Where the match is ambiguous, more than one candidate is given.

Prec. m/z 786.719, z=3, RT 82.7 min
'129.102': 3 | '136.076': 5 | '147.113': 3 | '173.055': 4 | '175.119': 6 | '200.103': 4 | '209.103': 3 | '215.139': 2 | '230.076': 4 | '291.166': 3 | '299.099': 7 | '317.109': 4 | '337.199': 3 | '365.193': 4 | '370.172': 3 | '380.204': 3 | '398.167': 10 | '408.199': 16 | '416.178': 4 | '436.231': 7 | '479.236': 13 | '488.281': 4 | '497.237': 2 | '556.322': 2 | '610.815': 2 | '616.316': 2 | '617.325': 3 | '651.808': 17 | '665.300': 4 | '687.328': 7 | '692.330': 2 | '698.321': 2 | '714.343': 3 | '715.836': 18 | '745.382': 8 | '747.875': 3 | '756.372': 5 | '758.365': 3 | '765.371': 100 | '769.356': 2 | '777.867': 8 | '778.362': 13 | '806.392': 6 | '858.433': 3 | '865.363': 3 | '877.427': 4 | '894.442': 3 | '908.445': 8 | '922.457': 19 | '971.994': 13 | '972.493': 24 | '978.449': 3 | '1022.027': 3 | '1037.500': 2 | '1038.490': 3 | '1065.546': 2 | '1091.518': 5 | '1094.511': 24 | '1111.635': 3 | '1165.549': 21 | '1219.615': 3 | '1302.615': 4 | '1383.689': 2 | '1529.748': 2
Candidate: DGGSVVGASVFYKDVAGLDTEGSK, 99%
Chemical formula: C102H160N26O38 | From protein: C-Jun-amino-terminal kinase-interacting protein 4 (SPAG9, O60271) | Location: 702-725 | Measured neutral mass: 2357.135 Da | Residues the ladder does not order: D1-G2, G7-A8, S9-V10, F11-Y12, D14-V15, G17-E21, G22-S23
Peaks accounted for:
'129.102': 3 = y1-H2O | '136.076': 5 = immonium Y | '147.113': 3 = y1 | '173.055': 4 = b2 | '175.119': 6 = ? | '200.103': 4 = ? | '209.103': 3 = ? | '215.139': 2 = ? | '230.076': 4 = b3 | '291.166': 3 = y3 | '299.099': 7 = b4-H2O | '317.109': 4 = b4 | '337.199': 3 = ? | '365.193': 4 = ? | '370.172': 3 = ? | '380.204': 3 = ? | '398.167': 10 = b5-H2O | '408.199': 16 = ? | '416.178': 4 = b5 | '436.231': 7 = ? | '479.236': 13 = ? | '488.281': 4 = ? | '497.237': 2 = b6-H2O | '556.322': 2 = ? | '610.815': 2 = ? | '616.316': 2 = ? | '617.325': 3 = ? | '651.808': 17 = ? | '665.300': 4 = ? | '687.328': 7 = ? | '692.330': 2 = ? | '698.321': 2 = ? | '714.343': 3 = ? | '715.836': 18 = ? | '745.382': 8 = ? | '747.875': 3 = ? | '756.372': 5 = y14-H2O^2 | '758.365': 3 = ? | '765.371': 100 = y14^2 | '769.356': 2 = ? | '777.867': 8 = ? | '778.362': 13 = ? | '806.392': 6 = y8 | '858.433': 3 = y16^2 | '865.363': 3 = ? | '877.427': 4 = y9 | '894.442': 3 = ? | '908.445': 8 = ? | '922.457': 19 = y18^2 | '971.994': 13 = y19^2 | '972.493': 24 = y19^2 iso1 | '978.449': 3 = ? | '1022.027': 3 = ? | '1037.500': 2 = ? | '1038.490': 3 = ? | '1065.546': 2 = ? | '1091.518': 5 = y11 | '1094.511': 24 = ? | '1111.635': 3 = ? | '1165.549': 21 = ? | '1219.615': 3 = y12 | '1302.615': 4 = ? | '1383.689': 2 = ? | '1529.748': 2 = y14

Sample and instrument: Sampled organism(s): Homo sapiens. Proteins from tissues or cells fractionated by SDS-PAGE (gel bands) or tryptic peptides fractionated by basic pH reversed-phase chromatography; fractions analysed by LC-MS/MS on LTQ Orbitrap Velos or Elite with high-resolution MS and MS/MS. Recorded for this sample: clinical group: histologically normal; time: fetal; material: liver; extract: basic reversed-phase peptide fractionation; method: basic reversed-phase fractionation, LTQ Orbitrap Elite; fraction: 10. Proteins were proteolysed with trypsin. Note that fragmentation was by HCD.